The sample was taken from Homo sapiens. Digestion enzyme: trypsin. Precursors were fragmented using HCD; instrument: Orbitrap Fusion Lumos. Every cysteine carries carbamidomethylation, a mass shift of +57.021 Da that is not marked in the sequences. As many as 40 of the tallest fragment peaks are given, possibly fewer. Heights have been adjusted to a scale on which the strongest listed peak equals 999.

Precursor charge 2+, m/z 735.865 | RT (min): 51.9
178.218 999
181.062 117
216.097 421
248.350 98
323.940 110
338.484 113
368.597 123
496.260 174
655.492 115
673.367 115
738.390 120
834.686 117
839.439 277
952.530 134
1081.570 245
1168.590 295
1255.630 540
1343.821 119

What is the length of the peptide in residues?
Residue count: 11.

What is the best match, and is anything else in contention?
{"SQSSELTK[GG]WYK": "near certain"}

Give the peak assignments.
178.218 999 none
181.062 117 none
216.097 421 b2
248.350 98 none
323.940 110 none
338.484 113 none
368.597 123 none
496.260 174 y3
655.492 115 none
673.367 115 none
738.390 120 y4
834.686 117 none
839.439 277 y5
952.530 134 y6
1081.570 245 y7
1168.590 295 y8
1255.630 540 y9
1343.821 119 none

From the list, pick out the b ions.
b2.

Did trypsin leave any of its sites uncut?
Count: 0.